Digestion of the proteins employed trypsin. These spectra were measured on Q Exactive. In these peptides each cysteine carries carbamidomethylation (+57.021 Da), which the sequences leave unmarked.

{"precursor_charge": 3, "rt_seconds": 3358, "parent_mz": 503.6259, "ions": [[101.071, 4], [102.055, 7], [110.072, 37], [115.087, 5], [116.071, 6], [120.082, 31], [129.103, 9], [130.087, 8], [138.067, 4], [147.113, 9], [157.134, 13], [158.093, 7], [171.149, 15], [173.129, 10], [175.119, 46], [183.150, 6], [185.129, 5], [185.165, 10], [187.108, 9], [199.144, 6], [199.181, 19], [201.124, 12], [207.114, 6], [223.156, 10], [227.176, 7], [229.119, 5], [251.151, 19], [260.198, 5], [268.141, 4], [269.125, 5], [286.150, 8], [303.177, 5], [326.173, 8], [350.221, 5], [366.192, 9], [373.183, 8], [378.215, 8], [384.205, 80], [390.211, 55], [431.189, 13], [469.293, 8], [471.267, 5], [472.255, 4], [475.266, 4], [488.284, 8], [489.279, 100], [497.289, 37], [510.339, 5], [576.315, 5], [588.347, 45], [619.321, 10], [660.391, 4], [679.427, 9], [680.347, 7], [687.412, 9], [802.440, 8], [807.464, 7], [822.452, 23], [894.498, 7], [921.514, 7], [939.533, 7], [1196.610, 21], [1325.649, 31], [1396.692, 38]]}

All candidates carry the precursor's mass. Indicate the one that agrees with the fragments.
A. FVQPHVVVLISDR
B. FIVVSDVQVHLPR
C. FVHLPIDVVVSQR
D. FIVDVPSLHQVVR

C = FVHLPIDVVVSQR. Matched b and y fragment ions: 3 for A, 1 for B, 11 for C and 1 for D.

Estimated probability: 99%
Marked peaks:
101.071 immonium Q
110.072 immonium H
120.082 immonium F
158.093 y1-NH3
171.149 internal VV-CO
175.119 y1
187.108 internal VS
199.144 internal VV
201.124 internal ID-CO
223.156 internal HL-CO
229.119 internal ID
251.151 internal HL
286.150 y2-NH3
303.177 y2
326.173 internal PID
350.221 internal VHL
366.192 b3-H2O
373.183 y3-NH3
384.205 b3
390.211 y3
469.293 a4
471.267 y4-H2O
472.255 y4-NH3
489.279 y4
497.289 b4
588.347 y5
687.412 y6
802.440 y7
822.452 b7
921.514 b8